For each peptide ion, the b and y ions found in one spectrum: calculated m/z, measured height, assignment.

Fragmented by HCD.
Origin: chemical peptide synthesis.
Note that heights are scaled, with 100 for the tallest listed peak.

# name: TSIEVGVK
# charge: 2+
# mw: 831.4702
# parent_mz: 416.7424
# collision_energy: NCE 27
idx	m/e	Rel. Int.	Ion
1	644.40	100	y6
2	531.31	60	y5
3	731.43	53	y7
4	189.09	42	b2
5	402.27	31	y4
6	303.20	20	y3
7	147.11	12	y1
8	322.70	7	y6²⁺
9	246.18	4	y2
10	302.17	2	b3
11	366.22	2	y7²⁺
12	431.21	1	b4
END

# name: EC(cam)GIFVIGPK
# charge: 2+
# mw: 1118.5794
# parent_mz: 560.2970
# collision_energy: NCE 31
idx	m/e	Rel. Int.	Ion
1	660.41	100	y6
2	830.51	69	y8
3	301.19	40	y3
4	414.27	26	y4
5	513.34	23	y5
6	244.17	11	y2
7	773.49	10	y7
8	290.08	9	b2
9	347.10	6	b3
10	495.78	6	y9²⁺
11	990.54	3	y9
12	147.11	2	y1
END

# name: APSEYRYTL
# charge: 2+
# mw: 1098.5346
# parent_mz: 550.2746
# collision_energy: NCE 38
idx	m/e	Rel. Int.	Ion
1	931.45	100	y7
2	715.38	41	y5
3	844.42	24	y6
4	169.10	15	b2
5	1028.50	9	y8
6	514.76	7	y8²⁺
7	552.31	6	y4
8	132.10	5	y1
9	233.15	4	y2
10	256.13	2	b3
11	704.34	2	b6
12	396.21	1	y3
END

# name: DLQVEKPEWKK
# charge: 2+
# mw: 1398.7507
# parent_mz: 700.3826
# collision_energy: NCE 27
idx	m/e	Rel. Int.	Ion
1	357.18	100	b3
2	944.52	72	y7
3	1043.59	71	y8
4	687.38	70	y5
5	586.33	66	y9²⁺
6	642.87	51	y10²⁺
7	815.48	43	y6
8	229.12	38	b2
9	147.11	35	y1
10	456.25	33	b4
11	461.29	32	y3
12	1253.65	27	b10
13	585.29	25	b5
14	939.48	25	b8
15	275.21	20	y2
16	1125.56	19	b9
17	1171.65	13	y9
18	522.30	9	y8²⁺
19	627.33	5	b10²⁺
20	590.33	2	y4
21	713.38	2	b6
22	810.44	2	b7
END

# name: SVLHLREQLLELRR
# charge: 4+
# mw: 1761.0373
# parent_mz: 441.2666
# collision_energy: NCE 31
idx	m/e	Rel. Int.	Ion
1	525.99	100	y12³⁺
2	488.29	41	y11³⁺
3	222.66	13	y3²⁺
4	442.61	12	y10³⁺
5	175.12	8	y1
6	187.11	7	b2
7	559.01	6	y13³⁺
8	404.91	2	y9³⁺
9	437.25	2	b4
10	464.29	2	y7²⁺
11	482.27	2	b8²⁺
12	663.40	2	y10²⁺
13	538.81	1	b9²⁺
14	573.35	1	y4
END

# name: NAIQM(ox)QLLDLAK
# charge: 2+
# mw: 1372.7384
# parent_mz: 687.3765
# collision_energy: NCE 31
idx	m/e	Rel. Int.	Ion
1	186.09	100	b2
2	299.17	93	b3
3	1075.58	61	y9
4	947.52	53	y8
5	446.26	42	y4
6	559.34	34	y5
7	218.15	32	y2
8	538.29	28	y9²⁺
9	147.11	27	y1
10	800.49	26	y7
11	331.23	24	y3
12	594.84	24	y10²⁺
13	672.43	20	y6
14	1188.67	17	y10
15	574.27	5	b5
16	815.41	5	b7
17	427.23	4	b4
18	474.27	4	y8²⁺
19	702.32	4	b6
20	1043.52	4	b9
21	928.49	2	b8
END

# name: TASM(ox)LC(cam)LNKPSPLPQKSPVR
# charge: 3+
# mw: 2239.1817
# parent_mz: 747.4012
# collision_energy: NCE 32
idx	m/e	Rel. Int.	Ion
1	811.48	100	y7
2	406.24	67	y7²⁺
3	860.98	54	y15²⁺
4	1205.70	53	y11
5	917.52	39	y16²⁺
6	173.09	26	b2
7	603.35	23	y11²⁺
8	1021.62	23	y9
9	780.96	21	y14²⁺
10	667.40	19	y12²⁺
11	1034.56	19	y18²⁺
12	175.12	18	y1
13	260.12	16	b3
14	586.37	16	y5
15	724.42	16	y13²⁺
16	458.27	14	y4
17	714.43	14	y6
18	1108.65	11	y10
19	407.16	9	b4
20	511.31	9	y9²⁺
21	520.24	7	b5
22	371.24	5	y3
23	991.04	5	y17²⁺
24	1033.54	4	b19²⁺
END

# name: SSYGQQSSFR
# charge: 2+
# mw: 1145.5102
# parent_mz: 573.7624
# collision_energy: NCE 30
idx	m/e	Rel. Int.	Ion
1	809.39	100	y7
2	624.31	47	y5
3	496.25	41	y4
4	486.73	25	y8²⁺
5	972.45	25	y8
6	752.37	23	y6
7	175.07	13	b2
8	409.22	13	y3
9	175.12	11	y1
10	322.19	6	y2
11	376.69	5	y6²⁺
12	395.16	5	b4
13	338.13	3	b3
14	523.21	2	b5
15	530.25	2	y9²⁺
16	405.20	1	y7²⁺
17	651.27	1	b6
18	1059.49	1	y9
END

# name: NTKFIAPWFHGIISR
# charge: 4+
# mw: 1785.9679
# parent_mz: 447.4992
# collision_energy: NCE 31
idx	m/e	Rel. Int.	Ion
1	556.80	100	y9²⁺
2	545.34	61	y5
3	829.47	55	y7
4	682.40	53	y6
5	371.54	38	y9³⁺
6	341.70	36	y6²⁺
7	508.28	34	y8²⁺
8	604.35	31	b5
9	491.26	27	b4
10	415.24	20	y7²⁺
11	375.24	16	y3
12	175.12	11	y1
13	1015.55	11	y8
14	592.32	10	y10²⁺
15	216.10	7	b2
16	262.15	7	y2
17	344.19	7	b3
18	509.28	7	b13³⁺
19	488.32	6	y4
20	675.38	6	b6
21	558.32	5	y14³⁺
22	1112.60	2	y9
23	553.30	1	b9²⁺
24	722.40	1	y12²⁺
END

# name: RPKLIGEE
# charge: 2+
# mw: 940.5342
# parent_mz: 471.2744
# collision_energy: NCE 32
idx	m/e	Rel. Int.	Ion
1	148.06	100	y1
2	608.42	100	b5
3	794.49	71	b7
4	665.45	53	b6
5	495.34	51	b4
6	382.26	24	b3
7	397.75	24	b7²⁺
8	254.16	20	b2
9	334.12	18	y3
10	277.10	8	y2
11	304.72	8	b5²⁺
12	688.39	8	y6
13	785.44	8	y7
14	333.23	6	b6²⁺
15	447.21	6	y4
16	248.17	5	b4²⁺
END